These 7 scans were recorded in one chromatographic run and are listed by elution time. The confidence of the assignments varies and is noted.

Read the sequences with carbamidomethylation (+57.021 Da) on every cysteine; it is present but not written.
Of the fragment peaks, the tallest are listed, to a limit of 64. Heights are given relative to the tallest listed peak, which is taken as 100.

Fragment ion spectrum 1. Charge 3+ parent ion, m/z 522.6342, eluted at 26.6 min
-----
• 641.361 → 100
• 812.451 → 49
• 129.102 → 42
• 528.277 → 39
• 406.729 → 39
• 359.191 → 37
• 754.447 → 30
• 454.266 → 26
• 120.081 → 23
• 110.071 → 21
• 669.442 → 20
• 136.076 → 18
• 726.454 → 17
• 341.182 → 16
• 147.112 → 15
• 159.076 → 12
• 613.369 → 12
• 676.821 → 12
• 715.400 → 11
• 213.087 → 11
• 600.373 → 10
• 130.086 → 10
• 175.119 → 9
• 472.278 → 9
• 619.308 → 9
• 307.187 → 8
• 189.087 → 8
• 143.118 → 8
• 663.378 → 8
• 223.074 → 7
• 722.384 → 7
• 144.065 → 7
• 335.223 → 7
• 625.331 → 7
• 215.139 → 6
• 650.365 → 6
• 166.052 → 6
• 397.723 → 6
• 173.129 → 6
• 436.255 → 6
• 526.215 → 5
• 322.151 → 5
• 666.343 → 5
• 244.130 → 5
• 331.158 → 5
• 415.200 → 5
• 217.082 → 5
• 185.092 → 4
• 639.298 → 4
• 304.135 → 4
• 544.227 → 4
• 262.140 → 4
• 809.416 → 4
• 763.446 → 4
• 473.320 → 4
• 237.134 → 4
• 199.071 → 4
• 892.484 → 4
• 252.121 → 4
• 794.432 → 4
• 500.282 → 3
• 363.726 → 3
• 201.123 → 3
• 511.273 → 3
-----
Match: no reliable match

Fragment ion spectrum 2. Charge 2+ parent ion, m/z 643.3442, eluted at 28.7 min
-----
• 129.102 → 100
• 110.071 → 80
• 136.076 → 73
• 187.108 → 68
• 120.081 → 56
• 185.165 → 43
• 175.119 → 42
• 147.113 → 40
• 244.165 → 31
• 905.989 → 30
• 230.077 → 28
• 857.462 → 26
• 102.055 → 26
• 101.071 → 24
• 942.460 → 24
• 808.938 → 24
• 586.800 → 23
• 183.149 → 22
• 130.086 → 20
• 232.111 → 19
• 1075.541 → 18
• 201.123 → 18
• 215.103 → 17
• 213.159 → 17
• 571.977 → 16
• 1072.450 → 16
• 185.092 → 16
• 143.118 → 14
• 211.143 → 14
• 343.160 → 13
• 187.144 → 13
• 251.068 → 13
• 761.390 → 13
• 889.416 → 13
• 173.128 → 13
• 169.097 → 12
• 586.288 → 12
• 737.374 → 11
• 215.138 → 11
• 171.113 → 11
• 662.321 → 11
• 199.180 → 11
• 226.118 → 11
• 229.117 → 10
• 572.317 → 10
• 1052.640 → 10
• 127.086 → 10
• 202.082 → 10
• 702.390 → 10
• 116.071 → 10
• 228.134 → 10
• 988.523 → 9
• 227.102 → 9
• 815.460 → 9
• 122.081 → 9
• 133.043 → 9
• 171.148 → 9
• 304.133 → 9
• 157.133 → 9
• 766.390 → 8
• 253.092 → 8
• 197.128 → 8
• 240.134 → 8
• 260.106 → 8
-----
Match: LPSVQVMEGTPK
Estimated probability: 0.90
Alternative assignments: -
PTMs: none
Order taken from the database: V4-Q5, M7-T10
Peak assignments: immonium Q (101.071); immonium E (102.055); y1-H2O (129.102); y1-NH3 (130.086); y1 (147.113); a2 (183.149); b2 (211.143); y2 (244.165); y11(2+) (586.800); y6 (662.321); y7 (761.390); y9 (988.523); y10 (1075.541)

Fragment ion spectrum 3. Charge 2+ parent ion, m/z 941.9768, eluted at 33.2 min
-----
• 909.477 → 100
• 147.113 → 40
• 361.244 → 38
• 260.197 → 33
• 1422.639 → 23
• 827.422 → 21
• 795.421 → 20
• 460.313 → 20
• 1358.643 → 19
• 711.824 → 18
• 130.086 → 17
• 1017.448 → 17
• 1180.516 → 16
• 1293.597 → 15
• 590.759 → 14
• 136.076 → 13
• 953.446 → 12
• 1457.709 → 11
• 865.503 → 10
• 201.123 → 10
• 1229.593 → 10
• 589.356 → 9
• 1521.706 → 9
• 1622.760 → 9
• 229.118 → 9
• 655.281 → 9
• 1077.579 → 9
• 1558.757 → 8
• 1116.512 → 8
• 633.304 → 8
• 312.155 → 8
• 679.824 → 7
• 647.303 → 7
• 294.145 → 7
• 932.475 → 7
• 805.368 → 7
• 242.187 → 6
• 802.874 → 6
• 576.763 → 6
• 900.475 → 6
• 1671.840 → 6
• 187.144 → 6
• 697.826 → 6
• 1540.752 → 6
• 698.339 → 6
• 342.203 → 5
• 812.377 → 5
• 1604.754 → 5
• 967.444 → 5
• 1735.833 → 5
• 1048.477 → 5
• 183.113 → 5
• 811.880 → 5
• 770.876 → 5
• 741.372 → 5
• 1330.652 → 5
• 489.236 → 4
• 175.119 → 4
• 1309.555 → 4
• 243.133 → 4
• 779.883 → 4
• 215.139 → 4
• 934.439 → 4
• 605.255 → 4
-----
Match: not identified

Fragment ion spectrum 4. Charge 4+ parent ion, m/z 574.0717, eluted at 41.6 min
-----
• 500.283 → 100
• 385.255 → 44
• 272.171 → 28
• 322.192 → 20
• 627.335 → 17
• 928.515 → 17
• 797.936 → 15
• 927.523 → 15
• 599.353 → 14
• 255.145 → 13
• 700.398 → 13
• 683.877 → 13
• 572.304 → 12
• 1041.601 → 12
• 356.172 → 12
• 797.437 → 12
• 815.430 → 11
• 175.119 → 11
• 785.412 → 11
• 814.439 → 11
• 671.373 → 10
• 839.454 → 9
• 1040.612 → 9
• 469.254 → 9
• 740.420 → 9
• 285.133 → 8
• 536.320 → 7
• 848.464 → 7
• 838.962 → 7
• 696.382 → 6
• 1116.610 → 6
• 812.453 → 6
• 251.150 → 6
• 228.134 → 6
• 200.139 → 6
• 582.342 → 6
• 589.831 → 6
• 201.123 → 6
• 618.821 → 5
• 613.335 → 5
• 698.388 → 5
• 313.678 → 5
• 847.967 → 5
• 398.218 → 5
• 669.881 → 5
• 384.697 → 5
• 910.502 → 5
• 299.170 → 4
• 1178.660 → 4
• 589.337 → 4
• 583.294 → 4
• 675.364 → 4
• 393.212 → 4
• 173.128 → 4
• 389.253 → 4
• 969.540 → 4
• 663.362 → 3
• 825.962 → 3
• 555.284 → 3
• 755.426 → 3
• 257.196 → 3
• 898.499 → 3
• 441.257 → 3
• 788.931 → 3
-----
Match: no peptide assigned

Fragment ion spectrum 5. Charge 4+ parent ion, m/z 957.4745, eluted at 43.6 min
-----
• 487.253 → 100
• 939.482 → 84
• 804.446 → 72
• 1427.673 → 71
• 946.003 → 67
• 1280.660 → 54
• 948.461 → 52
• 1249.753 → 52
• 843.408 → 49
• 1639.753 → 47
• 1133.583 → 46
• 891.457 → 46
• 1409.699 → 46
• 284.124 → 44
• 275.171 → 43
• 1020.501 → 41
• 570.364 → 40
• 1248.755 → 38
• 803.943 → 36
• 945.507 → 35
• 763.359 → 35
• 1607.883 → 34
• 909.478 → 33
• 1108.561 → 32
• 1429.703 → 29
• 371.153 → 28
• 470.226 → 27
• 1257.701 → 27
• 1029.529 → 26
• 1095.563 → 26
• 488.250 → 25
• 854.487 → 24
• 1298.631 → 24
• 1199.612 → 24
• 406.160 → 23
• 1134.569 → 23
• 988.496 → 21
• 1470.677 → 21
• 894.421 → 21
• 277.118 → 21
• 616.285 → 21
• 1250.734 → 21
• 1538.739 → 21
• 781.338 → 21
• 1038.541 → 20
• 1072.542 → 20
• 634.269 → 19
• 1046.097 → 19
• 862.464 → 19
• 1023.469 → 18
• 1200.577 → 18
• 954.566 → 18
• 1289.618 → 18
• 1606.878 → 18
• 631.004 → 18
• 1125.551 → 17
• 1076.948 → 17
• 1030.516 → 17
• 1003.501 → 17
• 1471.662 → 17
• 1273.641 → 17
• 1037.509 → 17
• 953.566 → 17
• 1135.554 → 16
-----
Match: none found

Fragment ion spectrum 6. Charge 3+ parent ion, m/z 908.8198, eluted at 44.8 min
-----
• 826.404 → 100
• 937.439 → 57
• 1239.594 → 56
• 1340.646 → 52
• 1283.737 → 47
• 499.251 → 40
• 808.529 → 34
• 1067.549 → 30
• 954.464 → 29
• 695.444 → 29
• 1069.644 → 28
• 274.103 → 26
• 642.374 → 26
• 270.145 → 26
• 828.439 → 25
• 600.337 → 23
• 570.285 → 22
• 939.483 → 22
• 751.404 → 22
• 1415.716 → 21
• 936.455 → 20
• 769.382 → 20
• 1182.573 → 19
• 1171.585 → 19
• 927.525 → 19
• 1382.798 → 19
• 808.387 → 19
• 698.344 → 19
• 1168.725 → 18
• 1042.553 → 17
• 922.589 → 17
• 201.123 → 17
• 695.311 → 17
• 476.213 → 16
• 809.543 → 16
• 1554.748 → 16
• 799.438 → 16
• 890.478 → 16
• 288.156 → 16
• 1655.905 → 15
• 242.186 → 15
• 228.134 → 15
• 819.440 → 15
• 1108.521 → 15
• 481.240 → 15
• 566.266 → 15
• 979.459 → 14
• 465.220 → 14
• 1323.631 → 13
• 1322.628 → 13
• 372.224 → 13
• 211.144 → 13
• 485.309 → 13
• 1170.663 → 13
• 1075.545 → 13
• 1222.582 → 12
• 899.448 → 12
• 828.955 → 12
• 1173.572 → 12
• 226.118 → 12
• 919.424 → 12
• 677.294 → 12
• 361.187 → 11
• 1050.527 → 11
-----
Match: no peptide assigned

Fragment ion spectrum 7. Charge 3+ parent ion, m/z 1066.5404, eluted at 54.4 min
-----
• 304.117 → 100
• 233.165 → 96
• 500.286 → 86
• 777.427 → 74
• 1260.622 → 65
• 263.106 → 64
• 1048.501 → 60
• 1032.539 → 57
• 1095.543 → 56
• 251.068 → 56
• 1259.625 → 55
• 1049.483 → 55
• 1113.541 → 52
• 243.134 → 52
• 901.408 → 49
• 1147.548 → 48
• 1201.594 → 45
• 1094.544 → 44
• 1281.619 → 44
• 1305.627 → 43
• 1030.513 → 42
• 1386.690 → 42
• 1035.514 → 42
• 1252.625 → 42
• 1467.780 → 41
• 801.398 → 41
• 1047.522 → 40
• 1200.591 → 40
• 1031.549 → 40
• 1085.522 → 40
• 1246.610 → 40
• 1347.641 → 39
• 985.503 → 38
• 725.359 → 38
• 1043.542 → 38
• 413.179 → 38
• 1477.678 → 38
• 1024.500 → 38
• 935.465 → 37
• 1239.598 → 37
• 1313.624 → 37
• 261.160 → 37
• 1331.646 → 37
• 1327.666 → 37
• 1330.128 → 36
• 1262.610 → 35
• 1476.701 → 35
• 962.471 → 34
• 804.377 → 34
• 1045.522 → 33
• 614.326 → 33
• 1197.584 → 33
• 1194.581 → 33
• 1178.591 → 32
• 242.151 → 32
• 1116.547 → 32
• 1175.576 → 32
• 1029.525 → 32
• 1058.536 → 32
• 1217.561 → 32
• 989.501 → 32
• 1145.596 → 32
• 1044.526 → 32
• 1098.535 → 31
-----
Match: unassigned

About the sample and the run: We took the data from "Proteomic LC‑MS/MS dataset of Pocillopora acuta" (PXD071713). Material from Pocillopora acuta was analysed. The proteins underwent trypsin digestion. MS instrument: Q Exactive HF | fragmentation: HCD.